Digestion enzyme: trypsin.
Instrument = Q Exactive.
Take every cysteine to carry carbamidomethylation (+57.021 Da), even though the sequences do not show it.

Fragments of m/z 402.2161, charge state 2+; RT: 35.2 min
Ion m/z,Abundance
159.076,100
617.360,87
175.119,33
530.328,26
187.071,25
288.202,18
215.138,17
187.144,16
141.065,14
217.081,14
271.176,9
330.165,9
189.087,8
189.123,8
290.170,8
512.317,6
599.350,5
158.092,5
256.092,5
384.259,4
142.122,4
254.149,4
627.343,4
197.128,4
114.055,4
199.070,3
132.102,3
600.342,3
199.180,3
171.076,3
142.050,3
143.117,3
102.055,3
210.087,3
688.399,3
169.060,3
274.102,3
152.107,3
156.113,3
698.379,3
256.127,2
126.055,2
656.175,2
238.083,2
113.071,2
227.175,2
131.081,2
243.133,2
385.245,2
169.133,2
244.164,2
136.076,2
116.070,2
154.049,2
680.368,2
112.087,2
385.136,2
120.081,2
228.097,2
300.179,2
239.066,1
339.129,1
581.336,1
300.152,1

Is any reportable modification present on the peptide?
No modifications to list.

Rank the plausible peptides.
DASELLR (95%)

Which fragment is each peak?
a2+ 159.076; y5+ 617.360; y1+ 175.119; y4+ 530.328; b2+ 187.071; y2+ 288.202; EL-CO internal 215.138; SE internal 217.081; y2-NH3+ 271.176; SEL internal 330.165; SE-CO internal 189.087; y4-H2O+ 512.317; y5-H2O+ 599.350; y1-NH3+ 158.092; b3-H2O+ 256.092; y3-NH3+ 384.259; SE-H2O internal 199.070; LL-CO internal 199.180; immonium E 102.055; y6+ 688.399; b2-H2O+ 169.060; b3+ 274.102; LL internal 227.175; EL internal 243.133; immonium R-NH3 112.087; b4-H2O+ 385.136; y5-H2O++ 300.179

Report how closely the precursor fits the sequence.
The expected m/z is 402.2165, making the error -1.0 ppm.

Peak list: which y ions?
y1, y2, y4, y5 and y6.

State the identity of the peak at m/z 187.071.
m/z 187.071 is due to b2+, that is, the first 2 residues (DA), charge 1+.